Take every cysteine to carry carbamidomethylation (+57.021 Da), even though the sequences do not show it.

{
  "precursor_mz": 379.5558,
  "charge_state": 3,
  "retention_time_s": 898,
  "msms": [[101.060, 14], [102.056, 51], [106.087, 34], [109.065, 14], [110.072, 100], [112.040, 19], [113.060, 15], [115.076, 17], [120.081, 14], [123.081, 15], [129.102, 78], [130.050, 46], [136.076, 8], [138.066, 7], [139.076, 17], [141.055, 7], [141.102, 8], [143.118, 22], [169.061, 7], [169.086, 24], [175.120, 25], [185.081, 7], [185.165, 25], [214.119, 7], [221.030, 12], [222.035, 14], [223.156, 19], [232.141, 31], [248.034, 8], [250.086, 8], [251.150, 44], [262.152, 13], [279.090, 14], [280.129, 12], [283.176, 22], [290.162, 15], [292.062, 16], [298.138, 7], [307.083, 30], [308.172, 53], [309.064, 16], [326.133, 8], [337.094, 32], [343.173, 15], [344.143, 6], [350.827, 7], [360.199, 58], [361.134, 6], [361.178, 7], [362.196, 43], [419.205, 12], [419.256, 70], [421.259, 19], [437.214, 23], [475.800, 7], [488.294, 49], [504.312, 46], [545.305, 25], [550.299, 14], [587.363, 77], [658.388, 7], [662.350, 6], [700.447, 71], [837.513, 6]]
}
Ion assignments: [(175.12, "y1+"), (232.14, "y2+"), (360.20, "y3+"), (488.29, "y4+"), (587.36, "y5+"), (700.45, "y6+"), (837.51, "y7+"), (419.26, "y7++"), (475.80, "y8++"), (504.31, "y9++"), (130.05, "b1+"), (437.21, "b4+"), (550.30, "b5+"), (343.17, "y3-NH3+"), (169.06, "b2-H2O+"), (419.21, "b4-H2O+"), (102.06, "a1+"), (223.16, "int(LH-CO)"), (251.15, "int(LH)"), (308.17, "int(GLH)"), (421.26, "int(GLHL)"), (110.07, "Imm-H")]
Suggested sequence: [+42.0106]-SGLHLVKQGR - near certain
Molecular formula: C49H85N17O14
Precursor error: -0.5 ppm
Share of listed intensity explained: 55%
Measured neutral mass: 1135.646 Da

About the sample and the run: The sample derives from Homo sapiens. The sample: material: ejaculated spermatozoa. Precursor fragmentation: HCD.